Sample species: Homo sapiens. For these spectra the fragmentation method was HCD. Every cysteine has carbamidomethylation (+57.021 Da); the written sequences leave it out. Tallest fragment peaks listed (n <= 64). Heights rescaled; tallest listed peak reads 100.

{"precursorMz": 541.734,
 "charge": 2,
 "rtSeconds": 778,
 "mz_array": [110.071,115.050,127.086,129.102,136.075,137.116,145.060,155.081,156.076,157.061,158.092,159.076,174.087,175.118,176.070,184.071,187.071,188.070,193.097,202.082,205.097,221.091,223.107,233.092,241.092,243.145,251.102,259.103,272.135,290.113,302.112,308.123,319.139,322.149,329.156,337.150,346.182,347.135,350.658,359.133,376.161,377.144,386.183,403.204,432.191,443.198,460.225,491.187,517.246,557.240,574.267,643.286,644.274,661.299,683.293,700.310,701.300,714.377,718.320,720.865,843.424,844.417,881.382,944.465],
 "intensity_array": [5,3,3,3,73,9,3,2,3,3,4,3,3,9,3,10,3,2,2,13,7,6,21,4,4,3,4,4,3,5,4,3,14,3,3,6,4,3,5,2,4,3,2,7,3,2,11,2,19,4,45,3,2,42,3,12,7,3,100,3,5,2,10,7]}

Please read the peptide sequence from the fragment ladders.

A neutral mass of 1081.453 Da follows from the precursor at m/z 541.734 with charge 2+.

y ladder, read from the C-terminal end, beginning with water plus a proton (19.018):
y1 175.118: +156.100 = R
y(n) 346.182: +171.064 = a mass that would fit G + N
y(n) 403.204: +57.022 = G
y(n) 460.225: +57.021 = G
y(n) 517.246: +57.021 = G
y(n) 574.267: +57.021 = G
y(n) 661.299: +87.032 = S
y(n) 718.320: +57.021 = G
y(n) 881.382: +163.062 = Y
How far from the last y ion to MH+? 201.08 = a mass that would fit N + S

b series, N-terminal end first, starting from the mass of a proton (1.007):
b(n) 115.050: +114.043 = maybe N, or G + G
b(n) 202.082: +87.032 = S

Together the steps give [114.043]SYGSGGGG[171.064]R, with each open stretch written as its mass.

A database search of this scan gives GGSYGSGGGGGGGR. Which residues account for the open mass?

114.043 = GG (calculated 114.043)
171.064 = GGG (calculated 171.064)
The whole peptide comes to 1081.454 Da, against 1081.453 measured.

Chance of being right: 0.99
Explained peaks: y1 (175.12) | y4 (346.18) | y5 (403.20) | y6 (460.23) | y7 (517.25) | y8 (574.27) | y9 (661.30) | y10 (718.32) | y11 (881.38) | b2 (115.05) | b3 (202.08) | y1-NH3 (158.09) | y3-NH3 (272.14) | y4-NH3 (329.16) | y6-NH3 (443.20) | y8-NH3 (557.24) | y9-H2O (643.29) | y9-NH3 (644.27) | y9-H2O^2+ (322.15) | y10-H2O (700.31) | y10-NH3 (701.30) | y10-H2O^2+ (350.66) | y11-H2O^2+ (432.19) | b3-H2O (184.07) | b4-H2O (347.14) | b6-H2O (491.19) | a3 (174.09) | GS internal (145.06) | YG-CO internal (193.10) | YG internal (221.09) | SY-CO internal (223.11) | SY-H2O internal (233.09) | SY internal (251.10) | GSGG internal (259.10) | GSY-H2O internal (290.11) | GSY internal (308.12) | imm(Y) (136.08)